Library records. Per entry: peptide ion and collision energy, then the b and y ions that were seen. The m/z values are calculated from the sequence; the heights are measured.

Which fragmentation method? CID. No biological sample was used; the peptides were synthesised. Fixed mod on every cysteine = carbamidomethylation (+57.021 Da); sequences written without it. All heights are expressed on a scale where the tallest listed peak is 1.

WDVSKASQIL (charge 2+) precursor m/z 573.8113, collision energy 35
245.186: 0.220 <y2>
302.114: 0.450 <b2>
344.177: 0.010 <b6^2>
373.245: 0.090 <y3>
373.724: 0.020 <y7^2>
401.182: 0.270 <b3>
451.722: 0.200 <b8^2>
460.277: 0.120 <y4>
480.772: 0.010 <y9^2>
488.214: 0.140 <b4>
508.264: 1.000 <b9^2>
531.314: 0.080 <y5>
616.309: 0.210 <b5>
659.409: 0.130 <y6>
687.346: 0.140 <b6>
746.441: 0.510 <y7>
774.378: 0.130 <b7>
845.509: 0.640 <y8>
902.437: 0.630 <b8>
960.536: 0.070 <y9>
1015.521: 0.140 <b9>

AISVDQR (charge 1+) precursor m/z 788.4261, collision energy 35
303.178: 1.000 <y2>
418.204: 0.020 <y3>
486.256: 0.010 <b5>
517.273: 0.010 <y4>
604.305: 0.030 <y5>
614.314: 0.020 <b6>
717.389: 0.020 <y6>

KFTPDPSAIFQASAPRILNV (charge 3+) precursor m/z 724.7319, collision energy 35
232.129: 0.040 <y2>
276.171: 0.050 <b2>
345.213: 0.030 <y3>
356.229: 0.030 <y6^2>
387.195: 0.010 <b7^2>
391.748: 0.030 <y7^2>
458.297: 0.020 <y4>
470.782: 0.040 <y9^2>
474.271: 0.020 <b4>
479.256: 0.050 <b9^2>
534.812: 0.010 <y10^2>
552.790: 0.050 <b10^2>
589.298: 1.000 <b5>
608.346: 0.110 <y11^2>
616.819: 0.150 <b11^2>
652.338: 0.570 <b12^2>
686.351: 0.300 <b6>
695.854: 0.660 <b13^2>
700.406: 0.090 <y13^2>
711.451: 0.620 <y6>
731.372: 0.050 <b14^2>
773.383: 0.010 <b7>
779.899: 0.010 <b15^2>
782.488: 0.300 <y7>
844.420: 0.040 <b8>
849.962: 0.010 <y16^2>
857.949: 0.060 <b16^2>
869.520: 0.310 <y8>
898.489: 0.020 <y17^2>
914.491: 0.140 <b17^2>
940.557: 0.090 <y9>
949.013: 0.050 <y18^2>
957.504: 0.100 <b9>
971.033: 0.310 <b18^2>
1022.547: 0.010 <y19^2>
1028.055: 0.190 <b19^2>
1068.616: 0.040 <y10>
1104.572: 0.040 <b10>
1215.684: 0.010 <y11>
1232.631: 0.030 <b11>
1303.668: 0.020 <b12>
1461.737: 0.020 <b14>